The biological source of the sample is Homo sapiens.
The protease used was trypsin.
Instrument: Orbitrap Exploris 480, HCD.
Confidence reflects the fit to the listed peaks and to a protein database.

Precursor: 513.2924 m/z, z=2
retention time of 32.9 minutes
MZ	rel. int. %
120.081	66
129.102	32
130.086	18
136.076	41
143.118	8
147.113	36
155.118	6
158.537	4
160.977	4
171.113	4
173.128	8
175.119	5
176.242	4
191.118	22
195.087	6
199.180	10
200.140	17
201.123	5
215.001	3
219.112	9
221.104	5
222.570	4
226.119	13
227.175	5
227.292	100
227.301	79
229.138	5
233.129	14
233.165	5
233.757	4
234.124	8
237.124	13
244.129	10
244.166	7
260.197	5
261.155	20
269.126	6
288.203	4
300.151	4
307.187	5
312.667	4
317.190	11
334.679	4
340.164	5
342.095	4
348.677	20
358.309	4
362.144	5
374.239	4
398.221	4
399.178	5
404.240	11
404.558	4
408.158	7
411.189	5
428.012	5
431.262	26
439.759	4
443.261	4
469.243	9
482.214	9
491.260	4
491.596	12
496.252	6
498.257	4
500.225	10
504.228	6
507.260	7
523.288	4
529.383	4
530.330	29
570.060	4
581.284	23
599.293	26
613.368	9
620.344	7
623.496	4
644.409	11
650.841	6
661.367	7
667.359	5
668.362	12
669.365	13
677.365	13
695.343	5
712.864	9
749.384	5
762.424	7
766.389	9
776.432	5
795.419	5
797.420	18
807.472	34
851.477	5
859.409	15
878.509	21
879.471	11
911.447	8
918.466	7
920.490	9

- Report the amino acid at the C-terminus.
  Residue: lysine (K).

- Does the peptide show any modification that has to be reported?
  Modifications to report: none.

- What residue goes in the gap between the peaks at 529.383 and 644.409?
  The distance between the peaks is 115.026, which fits the residue mass of aspartate (D), 115.027.

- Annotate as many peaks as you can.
  m/z 147.113: y1 +K
m/z 260.197: y2 +I
m/z 529.383: y4 +RL
m/z 644.409: y5 +D
m/z 807.472: y6 +Y
m/z 404.240: y6++
m/z 878.509: y7 +A
m/z 439.759: y7++
m/z 219.112: b2 +FA
m/z 766.389: b6
m/z 879.471: b7 +I
m/z 129.102: y1-H2O
m/z 130.086: y1-NH3
m/z 191.118: a2
m/z 851.477: a7
m/z 120.081: imm. F
m/z 136.076: imm. Y

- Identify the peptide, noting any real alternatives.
  FAYDRLIK, near certain
Probable co-eluting peptide: NFHTVPYM(ox)VGINK [z=3] - y2 261.155, y3 374.239, b3 399.178, y4 431.262, b4 500.225, y5 530.330, b5 599.293, y6 677.365, b7 859.409